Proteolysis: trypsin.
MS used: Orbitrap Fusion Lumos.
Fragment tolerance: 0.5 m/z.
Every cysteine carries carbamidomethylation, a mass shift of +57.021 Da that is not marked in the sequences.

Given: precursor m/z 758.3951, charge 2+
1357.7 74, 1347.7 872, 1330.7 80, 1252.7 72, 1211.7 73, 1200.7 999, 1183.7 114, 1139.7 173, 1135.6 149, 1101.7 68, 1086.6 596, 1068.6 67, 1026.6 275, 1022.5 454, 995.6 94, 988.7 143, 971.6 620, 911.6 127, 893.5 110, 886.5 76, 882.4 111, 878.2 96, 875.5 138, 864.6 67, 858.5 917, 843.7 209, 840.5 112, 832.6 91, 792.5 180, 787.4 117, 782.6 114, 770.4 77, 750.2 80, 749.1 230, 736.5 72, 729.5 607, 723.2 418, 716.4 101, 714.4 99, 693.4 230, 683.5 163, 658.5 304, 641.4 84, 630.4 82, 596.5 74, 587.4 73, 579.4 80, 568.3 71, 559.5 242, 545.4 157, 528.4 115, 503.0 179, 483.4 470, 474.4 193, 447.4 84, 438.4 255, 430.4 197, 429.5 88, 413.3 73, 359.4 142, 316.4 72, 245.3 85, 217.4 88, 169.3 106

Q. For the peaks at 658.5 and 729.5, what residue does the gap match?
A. They sit 71.0 apart, and that matches alanine (A) (residue mass 71.0).

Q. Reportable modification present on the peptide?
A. Modifications to report: none.

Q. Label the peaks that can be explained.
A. 359.4 [y3] | 430.4 [y4] | 559.5 [y5] | 658.5 [y6] | 729.5 [y7] | 971.6 [y9] | 1200.7 [y11] | 1347.7 [y12] | 723.2 [y13++] | 169.3 [b2] | 316.4 [b3] | 545.4 [b5] | 787.4 [b7] | 1183.7 [y11-NH3] | 1330.7 [y12-NH3] | 528.4 [b5-NH3] | 641.4 [b6-NH3] | 770.4 [b7-NH3] | 840.5 [b8-H2O] | 1139.7 [b11-H2O] | 1252.7 [b12-H2O] | 630.4 [a6] | 858.5 [y8 or b8] | 1086.6 [y10 or b10]

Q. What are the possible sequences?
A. APFNDLEAVEAIAR
Est. probability: 99%

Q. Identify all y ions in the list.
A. y3, y4, y5, y6, y7, y9, y11, y12 and y13.

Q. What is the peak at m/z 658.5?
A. m/z 658.5 is labelled y6, which refers to the last 6 residues (VEAIAR), charge 1+.